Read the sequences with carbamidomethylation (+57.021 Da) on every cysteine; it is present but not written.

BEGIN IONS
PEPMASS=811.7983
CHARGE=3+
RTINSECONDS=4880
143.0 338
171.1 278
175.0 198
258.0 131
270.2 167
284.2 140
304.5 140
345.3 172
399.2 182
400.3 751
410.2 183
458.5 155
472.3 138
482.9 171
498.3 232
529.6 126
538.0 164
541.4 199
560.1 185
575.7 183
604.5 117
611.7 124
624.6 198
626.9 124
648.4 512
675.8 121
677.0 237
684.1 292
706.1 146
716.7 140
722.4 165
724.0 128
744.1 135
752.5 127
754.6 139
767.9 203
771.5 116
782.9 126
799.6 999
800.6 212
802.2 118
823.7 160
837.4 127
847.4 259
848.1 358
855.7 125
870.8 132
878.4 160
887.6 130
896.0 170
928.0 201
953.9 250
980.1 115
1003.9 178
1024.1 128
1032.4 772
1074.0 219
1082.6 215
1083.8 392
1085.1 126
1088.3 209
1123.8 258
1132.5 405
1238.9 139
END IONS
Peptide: AVVTGTLVPRDEILVAPEVEGLR, confident, 99%
Elemental formula: C108H185N29O34; Monoisotopic mass: 2432.3639 Da; Error: +3.8 ppm; Explained intensity: 39%; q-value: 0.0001
Peak assignments: 175.0 y1 +R | 345.3 y3 +GL | 799.6 y7 | 847.4 y15++ | 1003.9 y18++ +TLV | 1032.4 y19++ +G | 722.4 y20+++ +T | 1132.5 y21++ +V | 171.1 b2 +AV | 270.2 b3 +V | 410.2 b5-H2O | 724.0 b14-H2O++ | 143.0 a2 | 400.3 y7++ or a5 | 1082.6 y10 or y20++ | 800.6 y7 13C

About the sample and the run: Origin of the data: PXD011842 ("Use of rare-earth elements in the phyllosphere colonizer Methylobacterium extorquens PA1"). The origin of the sample is Methylorubrum extorquens PA1. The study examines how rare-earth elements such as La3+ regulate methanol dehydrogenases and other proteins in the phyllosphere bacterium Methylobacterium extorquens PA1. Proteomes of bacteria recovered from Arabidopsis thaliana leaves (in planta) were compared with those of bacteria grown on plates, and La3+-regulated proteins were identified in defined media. Experimental condition: strain: PA1; material: bacterial cells. Digestion: trypsin. The measurements used Orbitrap Fusion as the mass spectrometer and HCD for fragmentation. Fragment m/z values are accurate only to about 0.5.